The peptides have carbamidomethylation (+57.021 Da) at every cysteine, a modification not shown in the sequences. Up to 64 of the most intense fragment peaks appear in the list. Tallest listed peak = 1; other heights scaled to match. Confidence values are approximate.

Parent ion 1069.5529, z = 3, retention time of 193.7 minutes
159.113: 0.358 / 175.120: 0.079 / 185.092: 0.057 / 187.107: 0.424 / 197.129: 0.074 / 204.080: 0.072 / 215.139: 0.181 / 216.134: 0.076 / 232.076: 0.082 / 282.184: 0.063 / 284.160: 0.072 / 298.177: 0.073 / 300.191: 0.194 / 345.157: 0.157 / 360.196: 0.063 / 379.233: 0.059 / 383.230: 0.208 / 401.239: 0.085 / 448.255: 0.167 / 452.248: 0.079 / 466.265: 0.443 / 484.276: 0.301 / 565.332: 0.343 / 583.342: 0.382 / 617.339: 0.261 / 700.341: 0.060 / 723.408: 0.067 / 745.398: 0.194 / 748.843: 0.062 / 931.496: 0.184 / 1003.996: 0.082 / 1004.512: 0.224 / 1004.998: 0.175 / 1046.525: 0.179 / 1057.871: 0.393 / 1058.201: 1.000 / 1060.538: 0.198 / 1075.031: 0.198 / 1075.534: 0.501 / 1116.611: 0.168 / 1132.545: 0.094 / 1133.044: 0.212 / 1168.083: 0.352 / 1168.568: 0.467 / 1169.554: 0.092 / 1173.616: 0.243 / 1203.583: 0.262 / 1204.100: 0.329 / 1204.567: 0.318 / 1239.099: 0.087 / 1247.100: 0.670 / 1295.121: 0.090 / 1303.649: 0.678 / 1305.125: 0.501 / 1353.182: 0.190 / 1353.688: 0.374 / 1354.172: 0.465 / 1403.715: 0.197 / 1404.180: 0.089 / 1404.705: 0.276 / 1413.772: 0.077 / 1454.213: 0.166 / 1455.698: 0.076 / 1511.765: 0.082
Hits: not identified

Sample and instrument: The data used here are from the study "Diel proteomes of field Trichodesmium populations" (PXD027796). The sample: organism: Trichodesmium; material: colonies of mixed morphology; setting: open ocean surface, subtropical Atlantic; extract: SDS protein extract, tryptic digest. Digested with trypsin. Instrument: Q Exactive HF.